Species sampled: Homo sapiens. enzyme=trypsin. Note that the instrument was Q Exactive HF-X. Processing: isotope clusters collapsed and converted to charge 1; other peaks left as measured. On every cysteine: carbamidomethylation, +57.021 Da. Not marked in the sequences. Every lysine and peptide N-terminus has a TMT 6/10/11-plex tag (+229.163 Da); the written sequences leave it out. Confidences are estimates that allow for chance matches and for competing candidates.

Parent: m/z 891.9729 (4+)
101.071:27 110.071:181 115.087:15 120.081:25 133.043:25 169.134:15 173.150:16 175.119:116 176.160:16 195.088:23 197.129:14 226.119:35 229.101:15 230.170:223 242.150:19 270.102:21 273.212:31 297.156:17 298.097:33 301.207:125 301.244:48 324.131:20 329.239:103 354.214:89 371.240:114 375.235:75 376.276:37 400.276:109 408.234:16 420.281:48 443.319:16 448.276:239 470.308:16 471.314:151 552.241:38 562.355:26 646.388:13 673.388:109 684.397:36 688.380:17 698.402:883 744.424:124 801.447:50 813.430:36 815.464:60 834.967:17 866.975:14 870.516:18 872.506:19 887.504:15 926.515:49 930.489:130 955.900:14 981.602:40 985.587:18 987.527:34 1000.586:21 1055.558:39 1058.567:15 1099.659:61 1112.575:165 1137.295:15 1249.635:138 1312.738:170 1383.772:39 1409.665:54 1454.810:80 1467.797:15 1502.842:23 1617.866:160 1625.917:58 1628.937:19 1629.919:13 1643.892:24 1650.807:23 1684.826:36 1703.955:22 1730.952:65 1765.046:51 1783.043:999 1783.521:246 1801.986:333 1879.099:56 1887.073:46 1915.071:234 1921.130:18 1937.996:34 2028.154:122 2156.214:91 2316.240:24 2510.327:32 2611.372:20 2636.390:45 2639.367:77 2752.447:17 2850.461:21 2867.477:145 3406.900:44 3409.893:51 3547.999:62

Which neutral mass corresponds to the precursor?
Taking the proton mass 1.00728 off the m/z and then multiplying by 4 gives 3563.862 Da.

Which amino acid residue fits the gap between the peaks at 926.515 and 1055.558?
The observed gap, 129.043, agrees with the residue mass of glutamate (E), 129.043.

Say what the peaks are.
{"y1 +R": 175.12, "y3 +PV": 371.24, "y4 +V": 470.31, "y6 +PM": 698.40, "y7 +D": 813.43, "y8 +L": 926.52, "y9 +E": 1055.56, "y10 +G": 1112.58, "y11 +H": 1249.64, "y12 +C": 1409.67, "y14 +LQ": 1650.81, "b1 +A": 301.21, "b2 +F": 448.28, "b4 +PQ": 673.39, "b5 +A": 744.42, "b6 +A": 815.46, "b7 +N(deam)": 930.49, "b11": 1502.84, "b12 +D": 1617.87, "b13 +L": 1730.95, "b14 +A": 1801.99, "b15 +I": 1915.07, "b16 +L": 2028.15, "b17 +Q": 2156.21, "b18 +C": 2316.24, "b20 +HG": 2510.33, "b21 +E": 2639.37, "b22 +L": 2752.45, "b23 +D": 2867.48, "y3-NH3": 354.21, "b23-NH3": 2850.46, "a1": 273.21, "a2": 420.28, "a15": 1887.07, "a21": 2611.37, "internal VP-CO": 169.13, "internal HG": 195.09, "internal VP": 197.13, "internal PQ": 226.12, "internal PM": 229.10, "internal LQ": 242.15, "internal CH-CO": 270.10, "internal PQA": 297.16, "internal CH": 298.10, "internal HGE": 324.13, "imm(Q)": 101.07, "imm(H)": 110.07, "imm(F)": 120.08, "imm(C(cam))": 133.04, "whole tag": 230.17}

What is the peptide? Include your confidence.
#1 AFPQAAN(deam)GSAKDLAILQCHGELDPMVPVR, almost certain, 99%

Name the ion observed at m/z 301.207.
The ion b1 accounts for m/z 301.207: the first residue (A), charge 1+.

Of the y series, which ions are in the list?
y1, y3, y4, y6, y7, y8, y9, y10, y11, y12 and y14.